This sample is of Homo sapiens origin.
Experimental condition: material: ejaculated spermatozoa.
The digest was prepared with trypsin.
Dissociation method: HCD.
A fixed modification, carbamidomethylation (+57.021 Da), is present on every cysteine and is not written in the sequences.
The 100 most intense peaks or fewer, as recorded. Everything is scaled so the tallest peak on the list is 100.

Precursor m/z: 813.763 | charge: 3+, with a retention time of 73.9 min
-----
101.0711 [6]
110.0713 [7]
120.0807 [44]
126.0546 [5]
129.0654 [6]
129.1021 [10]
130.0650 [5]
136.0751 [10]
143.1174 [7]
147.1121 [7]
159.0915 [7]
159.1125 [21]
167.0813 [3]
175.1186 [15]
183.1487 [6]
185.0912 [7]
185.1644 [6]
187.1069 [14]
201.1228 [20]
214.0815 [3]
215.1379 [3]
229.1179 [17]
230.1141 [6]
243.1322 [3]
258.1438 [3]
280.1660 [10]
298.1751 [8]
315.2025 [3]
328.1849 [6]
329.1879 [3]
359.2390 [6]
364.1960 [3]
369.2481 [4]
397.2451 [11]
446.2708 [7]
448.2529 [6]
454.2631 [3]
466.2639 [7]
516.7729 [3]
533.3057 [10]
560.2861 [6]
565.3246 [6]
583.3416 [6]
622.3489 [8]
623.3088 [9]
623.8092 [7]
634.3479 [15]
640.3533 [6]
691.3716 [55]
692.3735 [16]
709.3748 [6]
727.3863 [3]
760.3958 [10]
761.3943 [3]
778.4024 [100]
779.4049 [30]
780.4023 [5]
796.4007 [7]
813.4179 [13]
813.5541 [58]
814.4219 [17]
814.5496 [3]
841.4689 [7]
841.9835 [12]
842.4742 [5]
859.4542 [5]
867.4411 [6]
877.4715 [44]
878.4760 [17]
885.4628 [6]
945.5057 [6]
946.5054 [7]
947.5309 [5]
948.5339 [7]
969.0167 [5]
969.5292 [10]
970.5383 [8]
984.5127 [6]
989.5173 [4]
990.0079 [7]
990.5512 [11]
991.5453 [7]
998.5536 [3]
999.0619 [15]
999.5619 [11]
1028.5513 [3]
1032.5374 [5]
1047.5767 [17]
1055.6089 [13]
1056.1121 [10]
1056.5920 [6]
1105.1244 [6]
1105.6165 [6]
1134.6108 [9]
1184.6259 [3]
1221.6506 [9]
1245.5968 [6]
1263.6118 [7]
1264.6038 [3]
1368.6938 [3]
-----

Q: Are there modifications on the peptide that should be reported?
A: Modifications to report: none.

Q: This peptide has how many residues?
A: The peptide is 26 residues long.

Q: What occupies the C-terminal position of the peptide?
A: Arginine [R].

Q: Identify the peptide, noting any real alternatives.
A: SVPSLVGSVSSAFSSGLVSGTSSALR (99%)

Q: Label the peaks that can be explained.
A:
y8 778.4024
y7 691.3716
y9 877.4715
imm F 120.0807
y8 isotope 779.4049
a2 159.1125
int SL 201.1228
y11 1047.5767
y9 isotope 878.4760
y7 isotope 692.3735
y1 175.1186
y6 634.3479
b2 187.1069
int VPSL 397.2451
y10 990.5512
y5 533.3057
y8-18 760.3958
int PSL-18 280.1660
y13 1221.6506
y12 1134.6108
int PSL 298.1751
b7-18 622.3489
b5-18 466.2639
int PS 185.0912
y4 446.2708
y3 359.2390
b6 583.3416
y8 2nd isotope 780.4023
y9-18 859.4542
int PS-18 167.0813
int PSLVG 454.2631
int SGL 258.1438
y8-18 isotope 761.3943

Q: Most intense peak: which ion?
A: What appears at m/z 778.4024 is y8, namely the last 8 residues (SGTSSALR), charge 1+.

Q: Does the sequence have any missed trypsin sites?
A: No missed cleavages.

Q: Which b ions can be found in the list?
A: b2 and b6.